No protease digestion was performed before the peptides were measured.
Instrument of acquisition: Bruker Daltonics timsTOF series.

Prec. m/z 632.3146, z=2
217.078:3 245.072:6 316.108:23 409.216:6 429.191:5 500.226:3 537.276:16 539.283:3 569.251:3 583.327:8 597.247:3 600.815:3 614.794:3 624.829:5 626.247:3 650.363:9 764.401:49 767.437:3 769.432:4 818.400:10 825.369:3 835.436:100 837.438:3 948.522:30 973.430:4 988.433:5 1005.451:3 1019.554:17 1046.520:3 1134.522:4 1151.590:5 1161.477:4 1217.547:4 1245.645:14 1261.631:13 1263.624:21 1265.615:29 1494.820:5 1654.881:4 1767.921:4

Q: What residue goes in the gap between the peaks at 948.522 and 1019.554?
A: Observed 71.032, residue mass 71.037, matched to alanine (A).

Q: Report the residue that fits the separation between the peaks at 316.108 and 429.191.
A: Difference 113.083, in line with leucine or isoleucine (L/I) (residue mass 113.084).

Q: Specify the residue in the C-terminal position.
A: It is tyrosine (Y).

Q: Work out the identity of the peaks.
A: 409.216 y3 +RAY; 537.276 y4 +Q; 650.363 y5 +L; 764.401 y6 +N; 835.436 y7 +A; 948.522 y8 +I; 1019.554 y9 +A; 245.072 b2 +DE; 316.108 b3 +A; 429.191 b4 +I; 500.226 b5 +A; 818.400 y7-NH3; 597.247 b6-NH3; 217.078 a2; 1263.624 p

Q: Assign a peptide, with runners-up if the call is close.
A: DEAIANLQRAY
P(correct): 0.99